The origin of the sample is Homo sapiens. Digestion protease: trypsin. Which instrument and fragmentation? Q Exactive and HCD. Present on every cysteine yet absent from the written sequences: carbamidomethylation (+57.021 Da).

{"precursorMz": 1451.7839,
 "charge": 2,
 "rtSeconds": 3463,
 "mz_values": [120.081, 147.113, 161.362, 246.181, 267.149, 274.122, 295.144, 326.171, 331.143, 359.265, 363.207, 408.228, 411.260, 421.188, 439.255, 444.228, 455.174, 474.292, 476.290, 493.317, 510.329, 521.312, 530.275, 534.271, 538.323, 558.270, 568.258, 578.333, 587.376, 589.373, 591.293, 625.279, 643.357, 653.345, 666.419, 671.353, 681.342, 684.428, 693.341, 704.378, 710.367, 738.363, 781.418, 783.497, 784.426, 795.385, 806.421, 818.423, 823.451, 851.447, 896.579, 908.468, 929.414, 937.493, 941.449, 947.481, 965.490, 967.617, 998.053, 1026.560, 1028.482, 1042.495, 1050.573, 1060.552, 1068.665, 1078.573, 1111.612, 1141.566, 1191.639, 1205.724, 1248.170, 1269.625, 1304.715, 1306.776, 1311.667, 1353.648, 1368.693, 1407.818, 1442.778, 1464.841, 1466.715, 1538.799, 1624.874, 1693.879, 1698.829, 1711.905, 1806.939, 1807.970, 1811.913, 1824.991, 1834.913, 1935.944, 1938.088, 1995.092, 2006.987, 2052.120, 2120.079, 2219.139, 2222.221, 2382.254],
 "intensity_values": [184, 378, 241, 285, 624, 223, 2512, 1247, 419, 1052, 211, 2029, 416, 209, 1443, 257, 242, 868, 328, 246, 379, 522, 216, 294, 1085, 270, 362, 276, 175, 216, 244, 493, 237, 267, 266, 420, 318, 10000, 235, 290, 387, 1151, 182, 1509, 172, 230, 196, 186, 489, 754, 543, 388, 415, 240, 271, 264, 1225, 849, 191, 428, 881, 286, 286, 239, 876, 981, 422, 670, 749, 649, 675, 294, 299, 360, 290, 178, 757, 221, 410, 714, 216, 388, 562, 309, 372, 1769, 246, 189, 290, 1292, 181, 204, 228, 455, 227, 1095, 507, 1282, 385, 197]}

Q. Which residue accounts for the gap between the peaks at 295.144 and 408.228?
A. A difference of 113.084 is observed; it matches leucine or isoleucine (L/I), residue mass 113.084.

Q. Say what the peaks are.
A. {"immonium F": 120.081, "y1": 147.113, "y2": 246.181, "a2": 267.149, "LC internal": 274.122, "b2": 295.144, "PLD internal": 326.171, "LCG internal": 331.143, "y3": 359.265, "b3": 408.228, "PLDL internal": 439.255, "ILCG internal": 444.228, "y4": 474.292, "a4": 493.317, "b4": 521.312, "FILC internal": 534.271, "PLDLV internal": 538.323, "y5": 587.376, "a5": 653.345, "y6-H2O": 666.419, "b5": 681.342, "y6": 684.428, "a6": 710.367, "b6": 738.363, "y7": 783.497, "a7": 823.451, "b7": 851.447, "y8": 896.579, "b8": 908.468, "a9": 937.493, "b9-H2O": 947.481, "b9": 965.490, "y9": 967.617, "y19++": 998.053, "y20++": 1026.560, "a10": 1050.573, "y10": 1068.665, "b10": 1078.573, "y22++": 1111.612, "y11": 1205.724, "y24++": 1248.170, "y25++": 1304.715, "y12": 1306.776, "y13": 1407.818, "p-H2O++": 1442.778, "y14": 1464.841, "y15": 1624.874, "y16-H2O": 1693.879, "y16": 1711.905, "y17-NH3": 1807.970, "y17": 1824.991, "b17": 1834.913, "b18": 1935.944, "y18": 1938.088, "y19": 1995.092, "b19": 2006.987, "y20": 2052.120, "b20": 2120.079, "b21": 2219.139, "y22": 2222.221, "y23": 2382.254}

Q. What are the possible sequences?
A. FFILCGLGGIISCGTTHTALVPLDLVK
Match confidence: 99%